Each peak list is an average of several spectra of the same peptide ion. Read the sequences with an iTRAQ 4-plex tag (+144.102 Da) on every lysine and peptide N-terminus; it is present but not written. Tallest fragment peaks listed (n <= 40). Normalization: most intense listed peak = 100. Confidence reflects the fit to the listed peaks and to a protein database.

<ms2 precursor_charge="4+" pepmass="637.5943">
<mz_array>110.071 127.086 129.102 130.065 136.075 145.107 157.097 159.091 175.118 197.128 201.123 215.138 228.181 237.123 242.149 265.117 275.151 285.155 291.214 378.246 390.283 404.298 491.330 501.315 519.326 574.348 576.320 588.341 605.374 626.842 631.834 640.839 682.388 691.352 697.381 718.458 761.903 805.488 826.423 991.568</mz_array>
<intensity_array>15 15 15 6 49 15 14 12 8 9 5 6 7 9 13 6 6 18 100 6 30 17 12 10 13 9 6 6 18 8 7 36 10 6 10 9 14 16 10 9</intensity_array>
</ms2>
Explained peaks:
  291.214 y1
  390.283 y2
  519.326 y3
  682.388 y4
  576.320 b4
  691.352 b5
  640.839 b9²⁺
  697.381 b10²⁺
  761.903 b11²⁺
  826.423 b12²⁺
  501.315 y3-H2O
  631.834 b9-H2O²⁺
  197.128 int(LT-H2O)
  215.138 int(LT)
  237.123 int(TY-CO)
  265.117 int(TY)
  136.075 imm Y
  145.107 whole tag
Peptide candidates:
- GIFNDKTSEIEELTYEVK - 99%
Matched intensity: 59%; Residues the ladder does not order: G1-N4, K6-E9, L13-T14

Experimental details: This sample is of Plasmodium falciparum origin. The experiment used HCD for fragmentation.